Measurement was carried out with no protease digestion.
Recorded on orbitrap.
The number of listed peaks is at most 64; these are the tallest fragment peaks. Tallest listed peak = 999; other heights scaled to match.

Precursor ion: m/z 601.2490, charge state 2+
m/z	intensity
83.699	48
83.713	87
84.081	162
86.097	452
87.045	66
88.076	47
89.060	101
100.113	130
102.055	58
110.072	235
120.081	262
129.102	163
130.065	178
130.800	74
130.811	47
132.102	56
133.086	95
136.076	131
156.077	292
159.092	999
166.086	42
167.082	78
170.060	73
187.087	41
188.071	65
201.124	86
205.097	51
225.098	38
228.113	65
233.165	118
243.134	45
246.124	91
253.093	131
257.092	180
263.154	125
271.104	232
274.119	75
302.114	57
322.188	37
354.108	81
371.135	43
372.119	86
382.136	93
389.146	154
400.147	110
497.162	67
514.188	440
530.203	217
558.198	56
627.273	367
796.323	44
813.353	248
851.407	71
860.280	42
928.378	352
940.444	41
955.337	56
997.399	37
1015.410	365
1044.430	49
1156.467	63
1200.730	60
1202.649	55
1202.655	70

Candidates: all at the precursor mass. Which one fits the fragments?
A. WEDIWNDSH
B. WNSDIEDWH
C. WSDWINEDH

C, peptide WSDWINEDH.

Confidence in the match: confident, 99%
Annotation: Imm-L/I at 86.097; Imm-E at 102.055; Imm-H at 110.072; y1 at 156.077; Imm-W at 159.092; a2 at 246.124; y2-H2O at 253.093; y2 at 271.104; b2 at 274.119; int DW at 302.114; b3-H2O at 371.135; y3-H2O at 382.136; b3 at 389.146; y3 at 400.147; y4-NH3 at 497.162; y4 at 514.188; y5 at 627.273; y6-NH3 at 796.323; y6 at 813.353; y7 at 928.378; y8-H2O at 997.399; y8 at 1015.410